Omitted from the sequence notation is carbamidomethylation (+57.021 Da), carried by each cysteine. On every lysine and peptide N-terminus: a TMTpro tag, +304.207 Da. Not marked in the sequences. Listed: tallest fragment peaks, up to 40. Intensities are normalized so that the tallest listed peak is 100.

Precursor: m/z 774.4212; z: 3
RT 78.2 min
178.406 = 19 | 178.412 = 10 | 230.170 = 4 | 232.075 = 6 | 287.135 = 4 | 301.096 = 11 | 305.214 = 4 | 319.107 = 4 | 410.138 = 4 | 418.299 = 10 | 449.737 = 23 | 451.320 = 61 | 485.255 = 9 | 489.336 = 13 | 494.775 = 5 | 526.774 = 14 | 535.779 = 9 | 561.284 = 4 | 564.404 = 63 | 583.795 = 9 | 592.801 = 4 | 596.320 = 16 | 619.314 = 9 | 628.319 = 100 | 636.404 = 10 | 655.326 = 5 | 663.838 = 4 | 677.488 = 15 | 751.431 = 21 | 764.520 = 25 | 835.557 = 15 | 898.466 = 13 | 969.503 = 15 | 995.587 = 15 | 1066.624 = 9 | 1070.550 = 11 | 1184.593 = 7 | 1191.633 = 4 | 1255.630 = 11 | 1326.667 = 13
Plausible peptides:
- LAFDM(ox)ATNAACASLLK (99%)
Modified residues: oxidation on M5
Elemental formula: C89[13C]14H171N21[15N]4O30S2
Backbone bonds with an ion: 15 of 15
Source protein: Osteoclast-stimulating factor 1 (OSTF1, Q92882)
Measured neutral mass: 2320.242 Da
Residues the ladder does not order: none
Explained peaks:
232.075,internal-AC
287.135,internal-ATN
301.096,internal-CAS-H2O
305.214,whole tag
319.107,internal-CAS
410.138,internal-FDM(ox)
418.299,b1
451.320,y1
489.336,b2
564.404,y2
636.404,b3
677.488,y3
751.431,b4
764.520,y4
835.557,y5
898.466,b5
969.503,b6
995.587,y6
1066.624,y7
1070.550,b7
1184.593,b8
1191.633,b9-CH4SO
1255.630,b9
1326.667,b10

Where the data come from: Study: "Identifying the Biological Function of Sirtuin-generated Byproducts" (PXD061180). Organism: Homo sapiens. Sample conditions: strain: HCT116; material: cell lysate; extract: soluble fraction after 48-58 °C heat gradient; multiplexed treatments: water control, O-acetyl-ADP-ribose, ADP-ribose, nicotinamide, NAD, AMP (1 mM each). Proteolytic enzyme: trypsin. Run on Orbitrap Fusion Lumos, fragmented with HCD.